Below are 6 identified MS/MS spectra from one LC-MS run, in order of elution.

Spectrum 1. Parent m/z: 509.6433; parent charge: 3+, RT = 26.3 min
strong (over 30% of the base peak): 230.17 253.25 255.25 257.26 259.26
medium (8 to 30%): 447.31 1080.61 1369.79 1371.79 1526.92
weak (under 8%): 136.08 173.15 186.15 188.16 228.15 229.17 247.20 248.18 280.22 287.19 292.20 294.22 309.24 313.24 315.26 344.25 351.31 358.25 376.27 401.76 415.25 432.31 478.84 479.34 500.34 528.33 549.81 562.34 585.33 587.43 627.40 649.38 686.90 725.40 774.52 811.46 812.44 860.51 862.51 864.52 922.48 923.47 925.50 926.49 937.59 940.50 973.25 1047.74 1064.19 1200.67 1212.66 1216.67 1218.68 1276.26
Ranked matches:
1. (tmt)-K(tmt)QSYDAK(tmt) 0.90
PTMs: a TMT 6/10/11-plex tag on the N-terminus, a TMT 6/10/11-plex tag on K1 and a TMT 6/10/11-plex tag on K7 | Calculated mass: 1525.9073 Da | Backbone bonds with an ion: 6 of 6 | Source protein: 60S acidic ribosomal protein P0 (KIW84_021144, A0A9D4Y705) | Residues: 11-17
Ions assigned: Imm-Y = 136.08 | tag ion = 230.17 | b1++ = 294.22 | b2++ = 358.25 | y1 = 376.27 | b3++ = 401.76 | y2 = 447.31 | y3 = 562.34 | b1 = 587.43 | y4 = 725.40 | a3 = 774.52 | y5 = 812.44 | y6-H2O = 922.48 | y6-NH3 = 923.47 | y6 = 940.50 | b5 = 1080.61 | precursor = 1526.92

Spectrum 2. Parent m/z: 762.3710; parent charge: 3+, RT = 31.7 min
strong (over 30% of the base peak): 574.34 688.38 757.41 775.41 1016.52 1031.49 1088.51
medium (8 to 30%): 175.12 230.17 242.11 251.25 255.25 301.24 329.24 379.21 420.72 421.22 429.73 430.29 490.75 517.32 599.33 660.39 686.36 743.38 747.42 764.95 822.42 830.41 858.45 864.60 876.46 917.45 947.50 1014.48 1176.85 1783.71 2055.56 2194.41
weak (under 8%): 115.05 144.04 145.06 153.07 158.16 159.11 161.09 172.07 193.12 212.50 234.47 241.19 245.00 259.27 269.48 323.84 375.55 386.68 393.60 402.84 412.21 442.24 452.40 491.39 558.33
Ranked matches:
1. (tmt)-VTSGNSTASVGGGSSGSNNM(ox)LR 0.90
PTMs: a TMT 6/10/11-plex tag on the N-terminus and oxidation on M20 | Calculated mass: 2284.0916 Da | Backbone bonds with an ion: 9 of 21 | Source protein: Protein transport protein Sec61 subunit beta (KIW84_057675, A0A9D4X6K0) | Residues: 77-98
Ions assigned: internal GGG = 172.07 | y1 = 175.12 | tag ion = 230.17 | a1 = 301.24 | b1 = 329.24 | b2 = 430.29 | b3 = 517.32 | b4 = 574.34 | y5-CH4SO = 599.33 | a5 = 660.39 | y6-CH4SO = 686.36 | b5 = 688.38 | y7-CH4SO = 743.38 | a6 = 747.42 | b6-H2O = 757.41 | b6 = 775.41 | y8-CH4SO = 830.41 | b7-H2O = 858.45 | b7 = 876.46 | y9-CH4SO = 917.45 | b8 = 947.50 | b9-H2O = 1016.52 | y11-CH4SO = 1031.49 | y12-CH4SO = 1088.51

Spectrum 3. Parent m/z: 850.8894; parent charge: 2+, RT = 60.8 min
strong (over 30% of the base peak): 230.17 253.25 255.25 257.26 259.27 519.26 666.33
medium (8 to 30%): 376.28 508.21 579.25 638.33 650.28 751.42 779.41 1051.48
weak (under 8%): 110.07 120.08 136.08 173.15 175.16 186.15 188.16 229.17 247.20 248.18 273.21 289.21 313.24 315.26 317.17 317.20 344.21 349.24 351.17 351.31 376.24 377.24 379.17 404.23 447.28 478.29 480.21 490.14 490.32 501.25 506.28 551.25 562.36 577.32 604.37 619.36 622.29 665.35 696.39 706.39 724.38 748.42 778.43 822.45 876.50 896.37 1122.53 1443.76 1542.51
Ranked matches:
1. [+229.1629]-C[+45.9877]EAAPGC[+45.9877]GEWK[+229.1629] 0.90
Ions assigned: tag ion = 230.17 | a1 = 351.17 | y1 = 376.28 | b1 = 379.17 | a2 = 480.21 | b2 = 508.21 | a3 = 551.25 | y2 = 562.36 | b3 = 579.25 | a4 = 622.29 | b4 = 650.28 | y4 = 748.42 | y7 = 1051.48 | y8 = 1122.53

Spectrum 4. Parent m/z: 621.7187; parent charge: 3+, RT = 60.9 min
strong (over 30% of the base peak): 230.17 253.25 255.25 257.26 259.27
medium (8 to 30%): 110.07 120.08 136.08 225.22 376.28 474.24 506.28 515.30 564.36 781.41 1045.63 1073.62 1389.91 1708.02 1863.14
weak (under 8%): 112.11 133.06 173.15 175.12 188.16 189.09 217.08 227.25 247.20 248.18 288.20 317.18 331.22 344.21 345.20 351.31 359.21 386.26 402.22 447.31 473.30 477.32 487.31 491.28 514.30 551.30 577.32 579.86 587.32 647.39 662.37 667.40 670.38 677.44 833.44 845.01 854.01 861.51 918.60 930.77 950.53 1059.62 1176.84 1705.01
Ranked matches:
1. (tmt)-EDIK(tmt)ELLSTK(tmt) 0.90
PTMs: a TMT 6/10/11-plex tag on the N-terminus, a TMT 6/10/11-plex tag on K4 and a TMT 6/10/11-plex tag on K10 | Calculated mass: 1862.1333 Da | Backbone bonds with an ion: 8 of 9 | Source protein: L-ascorbate peroxidase (KIW84_052616, A0A9D4WQH1) | Residues: 112-121
Ions assigned: tag ion = 230.17 | a1 = 331.22 | b1 = 359.21 | y1 = 376.28 | b2 = 474.24 | y2 = 477.32 | y3 = 564.36 | b3 = 587.32 | y4 = 677.44 | a5 = 1045.63 | b5 = 1073.62 | y8 = 1389.91 | precursor = 1863.14

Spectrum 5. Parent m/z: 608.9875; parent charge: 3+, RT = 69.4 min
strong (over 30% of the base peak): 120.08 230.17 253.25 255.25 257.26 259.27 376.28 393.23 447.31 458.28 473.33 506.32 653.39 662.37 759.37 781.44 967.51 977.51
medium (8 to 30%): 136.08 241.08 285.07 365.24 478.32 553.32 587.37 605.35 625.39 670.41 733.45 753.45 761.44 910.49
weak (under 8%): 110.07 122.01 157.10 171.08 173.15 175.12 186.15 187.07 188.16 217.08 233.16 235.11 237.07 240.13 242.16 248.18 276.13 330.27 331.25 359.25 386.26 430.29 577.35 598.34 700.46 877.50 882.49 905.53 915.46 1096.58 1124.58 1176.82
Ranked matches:
1. [+229.1629]-YLFQEGVC[+45.9877]YAK[+229.1629] 0.90
Ions assigned: Imm-F = 120.08 | Imm-Y = 136.08 | internal GV = 157.10 | internal EG = 187.07 | tag ion = 230.17 | internal YA = 235.11 | internal FQ = 276.13 | y1-NH3 = 359.25 | a1 = 365.24 | y1 = 376.28 | b1 = 393.23 | y2-NH3 = 430.29 | y2 = 447.31 | a2 = 478.32 | b2 = 506.32 | a3 = 625.39 | b3 = 653.39 | a4 = 753.45 | y4 = 759.37 | b4 = 781.44 | a5 = 882.49 | b5 = 910.49 | y6 = 915.46 | b6 = 967.51

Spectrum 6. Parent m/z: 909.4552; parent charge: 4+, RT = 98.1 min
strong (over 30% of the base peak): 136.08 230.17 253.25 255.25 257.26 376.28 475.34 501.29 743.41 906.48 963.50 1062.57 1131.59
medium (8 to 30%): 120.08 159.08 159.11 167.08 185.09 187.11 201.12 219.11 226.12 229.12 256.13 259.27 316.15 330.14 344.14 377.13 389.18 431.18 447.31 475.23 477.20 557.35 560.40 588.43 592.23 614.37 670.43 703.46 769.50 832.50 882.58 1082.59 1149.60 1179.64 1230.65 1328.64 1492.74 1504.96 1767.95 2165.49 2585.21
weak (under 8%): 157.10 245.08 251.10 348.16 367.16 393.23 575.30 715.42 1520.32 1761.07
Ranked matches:
1. [+229.1629]-VGDIEYGVSVEDIFAVEPSAC[+45.9877]PSYEDIVK[+229.1629] 0.90
Source protein: Poly [ADP-ribose] polymerase (KIW84_074439, A0A9D4VTX5) | Residues: 617-645
Ions assigned: Imm-F = 120.08 | Imm-Y = 136.08 | internal GV = 157.10 | internal SA = 159.08 | internal VS-CO = 159.11 | internal PS-H2O = 167.08 | internal PS = 185.09 | internal VS = 187.11 | internal DI-CO = 201.12 | internal FA = 219.11 | internal DI = 229.12 | tag ion = 230.17 | internal ED = 245.08 | internal SY = 251.10 | internal PSA = 256.13 | internal SVE = 316.15 | internal PSY-H2O = 330.14 | internal VED = 344.14 | internal PSY = 348.16 | y1 = 376.28 | internal SVED = 431.18 | y2 = 475.34 | internal PSYE = 477.20 | b3 = 501.29 | y3 = 588.43 | internal PSYED = 592.23 | b4 = 614.37 | y4 = 703.46 | a5 = 715.42 | b5 = 743.41 | y5 = 832.50 | b6 = 906.48 | b7 = 963.50 | b8 = 1062.57 | y7 = 1082.59 | b9-H2O = 1131.59 | b9 = 1149.60 | y8 = 1179.64 | b10-H2O = 1230.65 | y9 = 1328.64 | b12 = 1492.74

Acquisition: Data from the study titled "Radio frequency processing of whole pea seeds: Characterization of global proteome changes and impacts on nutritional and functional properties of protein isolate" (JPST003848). Species sampled: Lathyrus oleraceus subsp. oleraceus. Protein isolate from pea seeds, TMT labelling, fractionation into 8 fractions per plex, LC-MS/MS on Q Exactive. The sample: material: seed protein isolate. Protease used: trypsin. The mass spectrometer used for acquisition was Q Exactive.